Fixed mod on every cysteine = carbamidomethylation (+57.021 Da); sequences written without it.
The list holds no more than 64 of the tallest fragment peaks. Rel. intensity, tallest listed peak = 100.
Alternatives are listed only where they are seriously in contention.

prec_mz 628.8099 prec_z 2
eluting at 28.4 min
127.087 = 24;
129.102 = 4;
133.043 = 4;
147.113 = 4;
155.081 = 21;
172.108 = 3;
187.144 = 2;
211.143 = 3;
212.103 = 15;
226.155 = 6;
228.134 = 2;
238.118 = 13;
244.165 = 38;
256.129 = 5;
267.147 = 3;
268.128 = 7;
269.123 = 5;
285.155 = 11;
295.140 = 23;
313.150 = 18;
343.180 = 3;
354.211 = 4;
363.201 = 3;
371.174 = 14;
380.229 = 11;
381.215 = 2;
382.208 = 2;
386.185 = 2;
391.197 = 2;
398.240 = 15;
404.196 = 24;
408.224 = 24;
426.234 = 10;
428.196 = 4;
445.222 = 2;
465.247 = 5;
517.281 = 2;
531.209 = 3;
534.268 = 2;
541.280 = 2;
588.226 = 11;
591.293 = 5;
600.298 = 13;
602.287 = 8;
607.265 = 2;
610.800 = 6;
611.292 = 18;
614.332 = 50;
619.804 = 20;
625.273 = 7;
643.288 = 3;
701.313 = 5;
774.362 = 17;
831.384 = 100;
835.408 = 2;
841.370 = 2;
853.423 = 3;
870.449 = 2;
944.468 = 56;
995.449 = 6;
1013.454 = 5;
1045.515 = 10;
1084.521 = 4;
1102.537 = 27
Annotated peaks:
147.113,y1
244.165,y2
404.196,y3
517.281,y4
614.332,y5
774.362,y6
831.384,y7
944.468,y8
1045.515,y9
1102.537,y10
600.298,y11^2
155.081,b2
212.103,b3
313.150,b4
426.234,b5
643.288,b7
853.423,b9
1013.454,b10
129.102,y1-H2O
226.155,y2-H2O
386.185,y3-H2O
1084.521,y10-H2O
591.293,y11-H2O^2
295.140,b4-H2O
408.224,b5-H2O
465.247,b6-H2O
625.273,b7-H2O
835.408,b9-H2O
995.449,b10-H2O
127.087,a2
285.155,a4
398.240,a5
619.804,prec-H2O^2
211.143,int(PL)
238.118,int(PGT-H2O)
256.129,int(PGT)
371.174,int(CPL)
428.196,int(LGCP)
531.209,int(CPLC)
133.043,immonium C(cam)
Putative peptide: GPGTLGCPLCPK [confident]
Modified residues: only the fixed ones | Calculated mass: 1255.6053 Da | Precursor error: -0.1 ppm | Measured neutral mass: 1255.605 Da

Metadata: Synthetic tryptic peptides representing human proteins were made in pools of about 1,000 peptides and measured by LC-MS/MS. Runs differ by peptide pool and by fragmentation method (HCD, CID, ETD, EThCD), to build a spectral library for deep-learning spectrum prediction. Synthetic tryptic peptide pools, 1 h LC gradient, Orbitrap Fusion Lumos, DDA with HCD, ion trap CID, ETD fragmentation methods. The sample: run type: standard; material: synthetic tryptic peptide pool. Tandem mass spectra were obtained by HCD. Sample: chemically synthesised peptides.